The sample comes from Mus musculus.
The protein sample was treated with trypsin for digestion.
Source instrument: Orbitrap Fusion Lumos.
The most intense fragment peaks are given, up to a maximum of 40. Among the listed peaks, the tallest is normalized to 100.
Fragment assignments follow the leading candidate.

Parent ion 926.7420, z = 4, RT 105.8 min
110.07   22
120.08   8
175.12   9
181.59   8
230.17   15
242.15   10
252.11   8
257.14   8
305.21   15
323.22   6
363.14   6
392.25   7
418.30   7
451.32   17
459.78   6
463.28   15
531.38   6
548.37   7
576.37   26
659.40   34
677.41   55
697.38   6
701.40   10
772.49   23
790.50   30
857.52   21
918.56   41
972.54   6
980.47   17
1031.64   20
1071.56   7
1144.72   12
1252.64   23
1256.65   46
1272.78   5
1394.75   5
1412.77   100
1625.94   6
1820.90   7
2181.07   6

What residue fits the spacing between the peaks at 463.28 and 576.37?
Gap 113.09: leucine or isoleucine (L/I), residue mass 113.08.

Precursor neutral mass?
3702.939 Da; that is (m/z − 1.00728) times 4.

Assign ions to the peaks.
451.32 y1; 857.52 y4; 972.54 y5; 1412.77 y9; 2181.07 y15; 392.25 b1; 463.28 b2; 576.37 b3; 677.41 b4; 790.50 b5; 918.56 b6; 1031.64 b7; 1144.72 b8; 1272.78 b9; 1394.75 y9-H2O; 659.40 b4-H2O; 772.49 b5-H2O; 548.37 a3; 242.15 int. IQ; 252.11 int. NH; 110.07 Imm-H; 120.08 Imm-F; 305.21 whole tag

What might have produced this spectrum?
[TMTpro]-SALTIQLIQNHFVDEYDPTIEDSYRK[TMTpro]
Assignment confidence: 99%
Close rivals: none